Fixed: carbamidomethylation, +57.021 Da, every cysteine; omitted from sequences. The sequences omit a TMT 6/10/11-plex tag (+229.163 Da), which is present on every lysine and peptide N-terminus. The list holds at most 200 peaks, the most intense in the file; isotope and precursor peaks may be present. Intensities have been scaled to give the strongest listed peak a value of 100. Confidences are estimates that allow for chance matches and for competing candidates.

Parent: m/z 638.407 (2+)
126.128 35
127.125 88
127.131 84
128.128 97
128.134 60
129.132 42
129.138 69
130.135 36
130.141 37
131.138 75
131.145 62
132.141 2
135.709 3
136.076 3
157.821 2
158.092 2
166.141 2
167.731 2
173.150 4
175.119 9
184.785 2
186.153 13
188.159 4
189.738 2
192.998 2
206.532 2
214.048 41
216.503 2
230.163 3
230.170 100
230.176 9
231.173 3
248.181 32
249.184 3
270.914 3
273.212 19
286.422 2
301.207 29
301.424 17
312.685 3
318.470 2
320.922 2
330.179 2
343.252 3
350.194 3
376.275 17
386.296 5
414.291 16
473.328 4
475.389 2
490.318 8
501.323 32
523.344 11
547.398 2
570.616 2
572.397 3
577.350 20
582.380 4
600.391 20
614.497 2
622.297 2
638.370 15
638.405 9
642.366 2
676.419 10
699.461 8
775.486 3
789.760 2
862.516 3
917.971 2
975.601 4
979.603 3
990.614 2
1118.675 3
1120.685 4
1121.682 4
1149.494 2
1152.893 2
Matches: {"ALSVVSNK": "very strong"}
PTMs: only the fixed ones
Chemical formula: C51[13C]8H104N12[15N]2O16
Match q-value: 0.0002
Taxon: Mus musculus
Measured neutral mass: 1274.799 Da
Annotated peaks:
- reporter, 126.128
- reporter, 127.125
- reporter, 127.131
- reporter, 128.128
- reporter, 128.134
- reporter, 129.132
- reporter, 129.138
- reporter, 130.135
- reporter, 130.141
- reporter, 131.138
- reporter, 131.145
- reporter 13C, 132.141
- tag ion, 230.170
- tag ion 13C, 231.173
- a1, 273.212
- b1, 301.207
- y1, 376.275
- a2, 386.296
- b2, 414.291
- a3, 473.328
- y2, 490.318
- b3, 501.323
- a4, 572.397
- y3, 577.350
- b4-H2O, 582.380
- b4, 600.391
- prec 2+, 638.405
- y4, 676.419
- b5, 699.461
- y5, 775.486
- y6, 862.516
- y7, 975.601

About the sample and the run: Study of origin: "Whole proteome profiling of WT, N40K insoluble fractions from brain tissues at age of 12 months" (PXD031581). The sample material stems from Mus musculus. Recorded for this sample: run type: fraction series; material: hippocampus; time: 12 months of age; extract: RIPA-insoluble fraction (8 M urea, 2% SDS); tmt mix: wild type and N40K transgenic; fraction: 25. Cleavage enzyme: trypsin. Instrument: Q Exactive HF; fragmentation: HCD.